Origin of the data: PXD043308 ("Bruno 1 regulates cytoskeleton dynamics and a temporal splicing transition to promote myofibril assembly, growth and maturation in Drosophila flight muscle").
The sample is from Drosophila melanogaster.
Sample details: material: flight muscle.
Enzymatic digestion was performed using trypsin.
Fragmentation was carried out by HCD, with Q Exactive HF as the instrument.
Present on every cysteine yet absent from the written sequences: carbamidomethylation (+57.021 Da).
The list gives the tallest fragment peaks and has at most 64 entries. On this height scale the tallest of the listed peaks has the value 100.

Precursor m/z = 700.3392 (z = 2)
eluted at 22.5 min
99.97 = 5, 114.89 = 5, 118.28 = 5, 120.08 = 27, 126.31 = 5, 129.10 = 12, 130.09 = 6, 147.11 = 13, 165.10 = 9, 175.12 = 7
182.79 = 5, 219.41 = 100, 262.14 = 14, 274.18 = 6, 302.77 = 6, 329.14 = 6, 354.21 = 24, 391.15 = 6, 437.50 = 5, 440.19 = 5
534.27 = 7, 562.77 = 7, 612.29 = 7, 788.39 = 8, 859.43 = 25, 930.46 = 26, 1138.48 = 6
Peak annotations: y(1) (147.11) | y(2) (262.14) | y(7) (788.39) | y(8) (859.43) | y(9) (930.46) | y(10)^2+ (534.27) | y(11)^2+ (562.77) | b(6) (612.29) | y(1)-H2O (129.10) | y(1)-NH3 (130.09) | imm F (120.08)
Putative peptide: FQGHAAANNNLDK
Assignment confidence: very strong, 99%
Chemical formula: C59H90N20O20 | Calculated mass: 1398.6640 Da | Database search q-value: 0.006 | Neutral mass: 1398.664 Da | Stretches of unproven order: F1-Q2, A7-L11